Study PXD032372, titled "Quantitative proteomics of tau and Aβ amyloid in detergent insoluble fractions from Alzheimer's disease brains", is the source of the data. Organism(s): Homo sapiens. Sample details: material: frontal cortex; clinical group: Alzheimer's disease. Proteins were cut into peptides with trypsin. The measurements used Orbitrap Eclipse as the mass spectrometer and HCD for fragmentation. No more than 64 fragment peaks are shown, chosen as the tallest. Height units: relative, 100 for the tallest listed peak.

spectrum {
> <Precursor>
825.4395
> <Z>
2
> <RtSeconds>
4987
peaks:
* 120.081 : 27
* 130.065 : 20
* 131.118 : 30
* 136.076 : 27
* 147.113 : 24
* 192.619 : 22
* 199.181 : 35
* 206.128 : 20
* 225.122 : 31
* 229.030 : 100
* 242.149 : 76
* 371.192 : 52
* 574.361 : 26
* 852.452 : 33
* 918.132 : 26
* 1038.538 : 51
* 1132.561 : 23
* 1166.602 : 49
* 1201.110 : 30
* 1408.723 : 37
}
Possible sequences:
1) LQELQSVYDSVLQK, probability 99%
Calculated mass: 1648.8672 Da
Share of listed intensity explained: 55%
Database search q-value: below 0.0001
Source protein: Nesprin-1 (SYNE1, Q8NF91)
Observed mass: 1648.864 Da
Peak annotations: 242.149 -> b2, 371.192 -> b3, 1038.538 -> y9, 1166.602 -> y10, 1408.723 -> y12, 852.452 -> y7, 225.122 -> b2-NH3, 136.076 -> imm Y, 574.361 -> y5, 147.113 -> y1